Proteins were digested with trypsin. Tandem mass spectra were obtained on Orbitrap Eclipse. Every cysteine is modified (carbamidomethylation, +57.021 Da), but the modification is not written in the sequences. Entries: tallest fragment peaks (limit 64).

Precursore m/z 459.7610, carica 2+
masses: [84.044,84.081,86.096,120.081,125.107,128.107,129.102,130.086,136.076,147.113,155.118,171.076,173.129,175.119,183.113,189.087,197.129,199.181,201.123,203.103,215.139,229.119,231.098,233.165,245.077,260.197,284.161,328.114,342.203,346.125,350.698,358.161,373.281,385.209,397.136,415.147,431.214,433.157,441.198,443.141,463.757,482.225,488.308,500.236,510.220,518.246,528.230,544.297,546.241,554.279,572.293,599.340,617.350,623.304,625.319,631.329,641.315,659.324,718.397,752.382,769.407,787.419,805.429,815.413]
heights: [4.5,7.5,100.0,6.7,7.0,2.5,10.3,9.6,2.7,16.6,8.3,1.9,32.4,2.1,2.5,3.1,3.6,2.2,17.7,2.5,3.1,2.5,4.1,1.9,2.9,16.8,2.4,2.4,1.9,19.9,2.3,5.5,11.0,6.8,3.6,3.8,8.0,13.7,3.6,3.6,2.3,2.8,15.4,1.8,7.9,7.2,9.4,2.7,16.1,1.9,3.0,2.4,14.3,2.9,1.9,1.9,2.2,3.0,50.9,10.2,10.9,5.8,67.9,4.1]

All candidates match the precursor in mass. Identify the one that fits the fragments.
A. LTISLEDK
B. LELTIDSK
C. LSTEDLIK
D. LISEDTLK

LSTEDLIK (C).

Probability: 0.99
Interpreted peaks:
86.096,Imm-L/I
805.429,y7
718.397,y6
173.129,a2
346.125,internal TED
201.123,b2
260.197,y2
147.113,y1
546.241,b5
488.308,y4
617.350,y5
433.157,internal STED
373.281,y3
129.102,y1-H2O
130.086,y1-NH3
528.230,b5-H2O
431.214,b4
84.081,Imm-K-NH3
518.246,a5
787.419,y7-H2O
358.161,internal EDL
84.044,Imm-E-H2O
231.098,internal TE
189.087,internal ST
659.324,b6
245.077,internal ED
203.103,internal TE-CO
183.113,b2-H2O
229.119,internal DL
599.340,y5-H2O
284.161,b3-H2O
328.114,internal TED-H2O
350.698,y6-H2O^2
641.315,b6-H2O
342.203,internal DLI
171.076,internal ST-H2O
631.329,a6